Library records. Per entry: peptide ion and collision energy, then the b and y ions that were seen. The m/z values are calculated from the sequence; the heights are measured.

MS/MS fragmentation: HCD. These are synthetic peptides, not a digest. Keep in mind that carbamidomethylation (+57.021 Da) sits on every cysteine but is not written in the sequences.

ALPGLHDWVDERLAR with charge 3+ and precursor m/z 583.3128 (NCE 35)
    175.12 = 110 (y1)
    185.13 = 70 (b2)
    246.16 = 20 (y2)
    258.17 = 60 (y4²⁺)
    322.70 = 999 (y5²⁺)
    359.24 = 40 (y3)
    380.21 = 10 (y6²⁺)
    429.74 = 10 (y7²⁺)
    515.34 = 20 (y4)
    522.78 = 250 (y8²⁺)
    580.30 = 160 (y9²⁺)
    644.38 = 50 (y5)
    648.83 = 190 (y10²⁺)
    705.37 = 50 (y11²⁺)
    733.88 = 150 (y12²⁺)
    782.40 = 280 (y13²⁺)
    1044.56 = 20 (y8)

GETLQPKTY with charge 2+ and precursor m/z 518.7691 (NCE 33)
    182.08 = 180 (y1)
    187.07 = 420 (b2)
    283.13 = 180 (y2)
    288.12 = 410 (b3)
    401.20 = 70 (b4)
    411.22 = 190 (y3)
    490.26 = 180 (y8²⁺)
    508.28 = 999 (y4)
    529.26 = 30 (b5)
    636.34 = 150 (y5)
    749.42 = 80 (y6)
    850.47 = 130 (y7)
    855.46 = 40 (b8)

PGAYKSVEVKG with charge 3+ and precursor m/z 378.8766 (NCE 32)
    155.08 = 480 (b2)
    204.13 = 819 (y2)
    226.12 = 999 (b3)
    302.66 = 80 (b6²⁺)
    303.20 = 280 (y3)
    373.72 = 40 (y7²⁺)
    389.18 = 230 (b4)
    416.71 = 70 (b8²⁺)
    432.25 = 240 (y4)
    490.77 = 30 (y9²⁺)
    517.28 = 100 (b5)
    519.28 = 60 (y10²⁺)
    531.31 = 120 (y5)
    604.31 = 30 (b6)
    618.35 = 190 (y6)
    746.44 = 130 (y7)
    832.42 = 70 (b8)
    909.50 = 20 (y8)

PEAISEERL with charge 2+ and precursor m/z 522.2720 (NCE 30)
    132.10 = 20 (y1)
    227.10 = 699 (b2)
    288.20 = 40 (y2)
    298.14 = 599 (b3)
    411.22 = 130 (b4)
    417.25 = 140 (y3)
    456.72 = 60 (b8²⁺)
    498.26 = 20 (b5)
    546.29 = 80 (y4)
    627.30 = 20 (b6)
    633.32 = 699 (y5)
    746.40 = 340 (y6)
    817.44 = 999 (y7)
    946.48 = 430 (y8)

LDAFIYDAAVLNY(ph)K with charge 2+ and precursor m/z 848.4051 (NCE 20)
    229.12 = 60 (b2)
    300.16 = 90 (b3)
    390.14 = 80 (y2)
    447.22 = 370 (b4)
    504.19 = 140 (y3)
    560.31 = 330 (b5)
    617.27 = 230 (y4)
    716.34 = 80 (y5)
    723.37 = 80 (b6)
    734.35 = 60 (y12²⁺)
    787.38 = 120 (y6)
    909.44 = 80 (b8)
    973.44 = 340 (y8)
    1079.54 = 180 (b10)
    1136.50 = 999 (y9)
    1249.59 = 220 (y10)

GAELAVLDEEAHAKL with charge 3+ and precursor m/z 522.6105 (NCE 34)
    129.07 = 899 (b2)
    132.10 = 130 (y1)
    258.11 = 789 (b3)
    260.20 = 200 (y2)
    331.23 = 170 (y3)
    371.19 = 120 (b4)
    399.21 = 70 (y7²⁺)
    442.23 = 80 (b5)
    456.72 = 250 (y8²⁺)
    468.29 = 280 (y4)
    513.27 = 549 (y9²⁺)
    539.33 = 230 (y5)
    541.30 = 20 (b6)
    562.80 = 190 (y10²⁺)
    598.32 = 130 (y11²⁺)
    654.86 = 30 (y12²⁺)
    668.37 = 180 (y6)
    797.42 = 350 (y7)
    912.44 = 999 (y8)
    1025.53 = 809 (y9)
    1124.59 = 120 (y10)
    1195.63 = 80 (y11)

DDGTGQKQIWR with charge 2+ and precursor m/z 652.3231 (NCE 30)
    175.12 = 200 (y1)
    231.06 = 266 (b2)
    288.08 = 183 (b3)
    361.20 = 183 (y2)
    389.13 = 117 (b4)
    458.26 = 216 (y7²⁺)
    474.28 = 150 (y3)
    508.79 = 100 (y8²⁺)
    537.30 = 999 (y9²⁺)
    594.81 = 433 (y10²⁺)
    602.34 = 283 (y4)
    730.44 = 283 (y5)
    830.36 = 316 (b8)
    915.52 = 266 (y7)
    943.45 = 133 (b9)

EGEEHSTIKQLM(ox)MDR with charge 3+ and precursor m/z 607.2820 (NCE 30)
    175.12 = 772 (y1)
    187.07 = 114 (b2)
    284.61 = 68 (y4²⁺)
    316.11 = 91 (b3)
    421.19 = 431 (y3)
    469.23 = 522 (y7²⁺)
    506.24 = 68 (b9²⁺)
    525.78 = 91 (y8²⁺)
    568.22 = 590 (y4)
    570.27 = 340 (b10²⁺)
    576.30 = 386 (y9²⁺)
    582.22 = 272 (b5)
    619.82 = 954 (y10²⁺)
    681.31 = 999 (y5)
    688.34 = 840 (y11²⁺)
    752.87 = 227 (y12²⁺)
    770.30 = 114 (b7)
    809.36 = 749 (y6)
    817.39 = 227 (y13²⁺)
    845.90 = 227 (y14²⁺)
    883.38 = 386 (b8)
    937.46 = 114 (y7)
    1011.47 = 91 (b9)